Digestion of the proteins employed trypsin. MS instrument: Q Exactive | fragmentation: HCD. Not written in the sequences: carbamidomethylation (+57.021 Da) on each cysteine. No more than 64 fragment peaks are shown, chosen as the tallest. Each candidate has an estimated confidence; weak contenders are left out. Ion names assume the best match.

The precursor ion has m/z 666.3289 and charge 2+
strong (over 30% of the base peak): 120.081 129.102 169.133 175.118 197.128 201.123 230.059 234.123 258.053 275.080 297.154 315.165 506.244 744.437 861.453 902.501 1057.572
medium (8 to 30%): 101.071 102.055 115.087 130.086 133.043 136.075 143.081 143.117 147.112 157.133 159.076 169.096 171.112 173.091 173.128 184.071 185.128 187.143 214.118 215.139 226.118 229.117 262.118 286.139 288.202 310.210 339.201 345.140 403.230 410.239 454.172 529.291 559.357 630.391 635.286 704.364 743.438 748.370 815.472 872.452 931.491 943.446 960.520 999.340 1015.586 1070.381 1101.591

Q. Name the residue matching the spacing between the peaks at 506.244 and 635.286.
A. Delta = 129.042; match: glutamate (E) (residue mass 129.043).

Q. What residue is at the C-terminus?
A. Lysine, written K.

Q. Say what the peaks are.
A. 1057.572 y9; 506.244 y4; 275.080 b2; 861.453 y7; 129.102 y1-H2O; 258.053 b2-NH3; 748.370 y6; 529.291 y9(2+); 147.112 y1; 133.043 a1; 635.286 y5; 102.055 imm E; 960.520 y8; 310.210 int PVL; 130.086 y1-NH3; 454.172 b4-NH3

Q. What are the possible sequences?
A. CNPVLLEPMMK
Reliability: 99%
Apparently also in the isolation window: AAATISANASAIIR, 2+, precursor 665.38. Ions: 143.081 b2; 175.118 y1; 214.118 b3; 288.202 y2; 315.165 b4; 559.357 y5; 630.391 y6; 744.437 y7; 815.472 y8; 902.501 y9; 1015.586 y10